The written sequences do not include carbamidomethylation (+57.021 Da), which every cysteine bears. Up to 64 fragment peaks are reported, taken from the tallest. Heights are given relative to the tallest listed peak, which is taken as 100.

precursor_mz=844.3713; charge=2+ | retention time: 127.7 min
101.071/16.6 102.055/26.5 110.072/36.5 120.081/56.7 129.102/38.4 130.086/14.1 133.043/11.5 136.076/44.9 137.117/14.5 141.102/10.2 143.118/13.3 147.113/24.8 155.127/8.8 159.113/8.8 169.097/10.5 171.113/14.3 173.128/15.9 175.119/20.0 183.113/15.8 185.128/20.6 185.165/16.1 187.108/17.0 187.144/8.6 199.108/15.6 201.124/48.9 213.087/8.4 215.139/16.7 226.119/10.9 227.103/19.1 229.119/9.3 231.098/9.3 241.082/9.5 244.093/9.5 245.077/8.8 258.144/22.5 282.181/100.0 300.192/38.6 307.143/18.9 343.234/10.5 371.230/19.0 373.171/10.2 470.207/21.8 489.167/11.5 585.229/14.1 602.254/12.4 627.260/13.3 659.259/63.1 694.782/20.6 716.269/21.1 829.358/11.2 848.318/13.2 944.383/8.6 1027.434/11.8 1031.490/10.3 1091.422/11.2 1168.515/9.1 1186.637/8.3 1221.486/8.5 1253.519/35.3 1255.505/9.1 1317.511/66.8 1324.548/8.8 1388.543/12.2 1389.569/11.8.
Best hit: LSVAPEM(+15.99)DIMDYCK
Posterior probability: 99%
Molecular formula: C71H114N16O25S3
Calculated monoisotopic mass: 1686.7303 Da
Mass error: -1.3 ppm
Protein: Ubiquitin thioesterase otulin (OTULIN, Q96BN8)
Neutral mass: 1686.728 Da
Assignments: 147.113 -> y1, 307.143 -> y2, 470.207 -> y3, 585.229 -> y4, 716.269 -> y5, 829.358 -> y6, 944.383 -> y7, 1091.422 -> y8, 1317.511 -> y10, 659.259 -> y10(2+), 1388.543 -> y11, 694.782 -> y11(2+), 201.124 -> b2, 300.192 -> b3, 371.230 -> b4, 129.102 -> y1-H2O, 130.086 -> y1-NH3, 1253.519 -> y10-CH4SO, 627.260 -> y10-CH4SO(2+), 1324.548 -> y11-CH4SO, 183.113 -> b2-H2O, 282.181 -> b3-H2O, 173.128 -> a2, 343.234 -> a4, 141.102 -> internal AP-CO, 143.118 -> internal VA-CO, 159.113 -> internal SV-CO, 169.097 -> internal AP, 171.113 -> internal VA, 187.108 -> internal SV, 199.108 -> internal PE-CO, 227.103 -> internal PE, 229.119 -> internal DI, 258.144 -> internal SVA, 489.167 -> internal PEM(+15.99)D, 102.055 -> immonium E, 133.043 -> immonium C(cam), 136.076 -> immonium Y

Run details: Derived from Homo sapiens. Digestion protease: trypsin. For these spectra the fragmentation method was HCD.